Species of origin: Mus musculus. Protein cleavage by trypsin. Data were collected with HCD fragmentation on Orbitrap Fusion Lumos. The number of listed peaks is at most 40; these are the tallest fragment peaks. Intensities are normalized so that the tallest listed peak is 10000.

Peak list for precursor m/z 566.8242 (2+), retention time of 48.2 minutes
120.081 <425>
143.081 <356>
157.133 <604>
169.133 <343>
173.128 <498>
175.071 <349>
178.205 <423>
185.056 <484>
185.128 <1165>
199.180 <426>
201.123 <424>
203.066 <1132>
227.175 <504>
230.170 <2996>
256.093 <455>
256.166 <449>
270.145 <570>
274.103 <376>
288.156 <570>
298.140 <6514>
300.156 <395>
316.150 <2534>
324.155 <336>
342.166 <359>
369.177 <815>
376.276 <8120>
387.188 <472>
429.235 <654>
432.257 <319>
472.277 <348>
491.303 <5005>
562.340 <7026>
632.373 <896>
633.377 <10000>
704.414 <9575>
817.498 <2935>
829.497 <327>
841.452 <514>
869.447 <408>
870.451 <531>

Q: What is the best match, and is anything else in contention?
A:
#1 DSILAAADK(tmt) - 99%

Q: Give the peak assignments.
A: 376.276: y1, 491.303: y2, 562.340: y3, 633.377: y4, 704.414: y5, 817.498: y6, 203.066: b2, 316.150: b3, 429.235: b4, 185.056: b2-H2O, 298.140: b3-H2O, 175.071: a2, 288.156: a3, 143.081: internal AA, 157.133: internal LA-CO, 173.128: internal SI-CO, 185.128: internal LA, 199.180: internal IL-CO, 201.123: internal SI, 227.175: internal IL, 256.166: internal LAA, 230.170: tag ion

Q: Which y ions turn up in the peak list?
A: y1, y2, y3, y4, y5 and y6.

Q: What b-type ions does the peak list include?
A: b2, b3 and b4.